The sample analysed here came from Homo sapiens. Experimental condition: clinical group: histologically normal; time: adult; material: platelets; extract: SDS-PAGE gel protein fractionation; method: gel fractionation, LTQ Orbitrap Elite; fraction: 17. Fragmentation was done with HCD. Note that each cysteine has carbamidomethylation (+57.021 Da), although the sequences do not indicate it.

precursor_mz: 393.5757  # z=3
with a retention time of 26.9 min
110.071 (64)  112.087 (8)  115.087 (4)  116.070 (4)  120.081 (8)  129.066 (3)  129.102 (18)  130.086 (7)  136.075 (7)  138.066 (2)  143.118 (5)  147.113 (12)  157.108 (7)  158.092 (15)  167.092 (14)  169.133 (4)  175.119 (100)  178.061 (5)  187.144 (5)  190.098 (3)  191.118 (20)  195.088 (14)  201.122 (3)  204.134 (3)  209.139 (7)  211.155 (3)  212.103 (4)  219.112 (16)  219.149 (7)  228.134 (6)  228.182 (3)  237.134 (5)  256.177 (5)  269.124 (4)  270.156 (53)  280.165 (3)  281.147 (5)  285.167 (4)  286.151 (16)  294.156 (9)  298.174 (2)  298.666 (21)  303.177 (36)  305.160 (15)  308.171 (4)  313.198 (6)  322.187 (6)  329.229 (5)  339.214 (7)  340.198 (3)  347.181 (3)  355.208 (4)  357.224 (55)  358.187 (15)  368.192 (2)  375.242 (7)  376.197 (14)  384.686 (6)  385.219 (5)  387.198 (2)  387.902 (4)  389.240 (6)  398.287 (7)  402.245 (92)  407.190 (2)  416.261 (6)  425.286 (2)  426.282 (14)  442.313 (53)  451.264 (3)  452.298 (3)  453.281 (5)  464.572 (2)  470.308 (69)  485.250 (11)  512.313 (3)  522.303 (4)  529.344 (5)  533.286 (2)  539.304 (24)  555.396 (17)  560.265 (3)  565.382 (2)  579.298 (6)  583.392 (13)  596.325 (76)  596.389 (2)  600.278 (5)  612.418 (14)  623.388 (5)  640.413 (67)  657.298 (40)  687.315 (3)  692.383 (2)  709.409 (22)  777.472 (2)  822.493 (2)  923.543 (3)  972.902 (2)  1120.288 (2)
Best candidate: RVTILGHVQR (confidence 0.99)
Modified residues: none
Molecular formula: C51H91N19O13
Calculated mass: 1177.7044 Da
Intensity explained: 74%
Backbone bonds with an ion: 8 of 9
From protein: ATP-dependent 6-phosphofructokinase, platelet type (PFKP, Q01813)
Protein positions: 301-310
Peak labels: immonium H at 110.071, immonium R-NH3 at 112.087, b2-NH3(2+) at 120.081, y1-H2O at 157.108, y1-NH3 at 158.092, int GH-CO at 167.092, y1 at 175.119, int GH at 195.088, int VT at 201.122, int HV-CO at 209.139, int VQ at 228.134, a2 at 228.182, int HV at 237.134, b2 at 256.177, y4(2+) at 270.156, y2-H2O at 285.167, y2-NH3 at 286.151, int GHV at 294.156, y5(2+) at 298.666, y2 at 303.177, int LGH at 308.171, a3 at 329.229, b3-H2O at 339.214, b3-NH3 at 340.198, y6(2+) at 355.208, b3 at 357.224, y3-NH3 at 385.219, p-NH3(3+) at 387.902, b7(2+) at 389.240, y3 at 402.245, a4 at 442.313, b4-H2O at 452.298, b4-NH3 at 453.281, b4 at 470.308, y4 at 539.304, a5 at 555.396, b5-H2O at 565.382, y5-NH3 at 579.298, b5 at 583.392, y5 at 596.325, a6 at 612.418, b6-NH3 at 623.388, b6 at 640.413, y6-NH3 at 692.383, y6 at 709.409, b7 at 777.472, y7 at 822.493, y8 at 923.543